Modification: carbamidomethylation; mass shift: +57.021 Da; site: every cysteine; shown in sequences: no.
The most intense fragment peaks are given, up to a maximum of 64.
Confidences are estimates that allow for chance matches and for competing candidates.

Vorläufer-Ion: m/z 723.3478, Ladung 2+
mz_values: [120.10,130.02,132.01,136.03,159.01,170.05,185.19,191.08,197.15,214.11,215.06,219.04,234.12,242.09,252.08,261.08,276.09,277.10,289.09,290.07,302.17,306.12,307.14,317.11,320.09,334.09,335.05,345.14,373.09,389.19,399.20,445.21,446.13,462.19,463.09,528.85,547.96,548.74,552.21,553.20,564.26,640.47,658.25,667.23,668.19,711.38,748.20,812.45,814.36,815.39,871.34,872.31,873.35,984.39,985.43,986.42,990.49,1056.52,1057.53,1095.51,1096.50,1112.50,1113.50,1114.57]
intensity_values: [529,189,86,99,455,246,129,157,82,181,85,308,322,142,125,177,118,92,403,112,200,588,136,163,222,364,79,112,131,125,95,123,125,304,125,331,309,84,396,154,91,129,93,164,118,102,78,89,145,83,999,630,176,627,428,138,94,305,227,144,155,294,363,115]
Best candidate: WFQIGFDYFGR[Label:13C(6)15N(4)]
Confidence: 0.99
Mods: a heavy SILAC label on R11; Precursor error: +0.5 ppm; Matched intensity: 47%; Bond coverage: 9 of 10; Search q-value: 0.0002; Source protein: Methionine--tRNA ligase, cytoplasmic (MES1, P00958); Observed mass: 1444.681 Da
Annotated peaks:
120.10 → immonium F
136.03 → immonium Y
185.19 → y1
242.09 → y2
306.12 → a2
334.09 → b2
389.19 → y3
445.21 → b3-NH3
462.19 → b3
463.09 → b3 13C
552.21 → y4
553.20 → y4 13C
667.23 → y5
814.36 → y6
815.39 → y6 13C
871.34 → y7
872.31 → y7 13C
984.39 → y8
985.43 → y8 13C
1095.51 → y9-NH3
1112.50 → y9

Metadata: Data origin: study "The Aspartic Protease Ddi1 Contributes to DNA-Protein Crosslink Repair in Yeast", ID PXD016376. The sample was sourced from Saccharomyces cerevisiae. Sample conditions: material: chromatin fraction. Digestion enzyme: trypsin. Fragmentation by HCD; spectra measured on Orbitrap Fusion. Fragment m/z values are accurate only to about 0.5.